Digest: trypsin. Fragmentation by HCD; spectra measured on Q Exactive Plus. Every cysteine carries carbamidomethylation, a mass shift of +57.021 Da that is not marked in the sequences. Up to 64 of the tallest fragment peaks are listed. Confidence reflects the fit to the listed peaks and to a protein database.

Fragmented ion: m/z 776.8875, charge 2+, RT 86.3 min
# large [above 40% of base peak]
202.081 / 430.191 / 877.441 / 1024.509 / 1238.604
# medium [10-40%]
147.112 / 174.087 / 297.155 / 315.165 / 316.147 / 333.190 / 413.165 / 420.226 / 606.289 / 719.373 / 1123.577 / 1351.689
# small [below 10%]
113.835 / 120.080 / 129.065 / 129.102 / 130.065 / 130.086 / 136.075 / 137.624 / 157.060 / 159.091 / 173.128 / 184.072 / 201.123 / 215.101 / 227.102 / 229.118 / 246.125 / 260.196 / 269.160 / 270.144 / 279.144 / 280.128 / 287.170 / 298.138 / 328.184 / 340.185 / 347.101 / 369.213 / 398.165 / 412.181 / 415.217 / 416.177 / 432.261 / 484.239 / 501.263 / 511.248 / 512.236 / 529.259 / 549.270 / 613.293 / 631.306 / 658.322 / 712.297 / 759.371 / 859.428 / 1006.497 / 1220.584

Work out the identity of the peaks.
1024.509 y(9), 877.441 y(8), 1238.604 y(11), 430.191 b(4), 202.081 b(2), 606.289 y(5), 1123.577 y(10), 315.165 b(3), 174.087 a(2), 420.226 y(3), 297.155 b(3)-H2O, 413.165 b(4)-NH3, 316.147 int(SLD), 147.112 y(1), 1351.689 y(12), 719.373 y(6), 412.181 b(4)-H2O, 529.259 b(5), 298.138 b(3)-NH3, 549.270 y(4), 1006.497 y(9)-H2O, 120.080 imm. F, 501.263 a(5), 201.123 int(SL), 511.248 b(5)-H2O, 229.118 int(LD), 130.086 y(1)-NH3, 184.072 b(2)-H2O, 129.102 y(1)-H2O, 328.184 int(LDV), 347.101 int(GEC), 1220.584 y(11)-H2O, 512.236 b(5)-NH3, 173.128 int(SL-CO), 859.428 y(8)-H2O, 260.196 y(2), 658.322 b(6)-H2O, 415.217 int(SLDV), 759.371 b(7)-H2O, 215.101 int(DV), 287.170 a(3)

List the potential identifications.
NSLDVFTGLGECLK
P(correct): 99%

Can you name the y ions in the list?
y1, y2, y3, y4, y5, y6, y8, y9, y10, y11 and y12.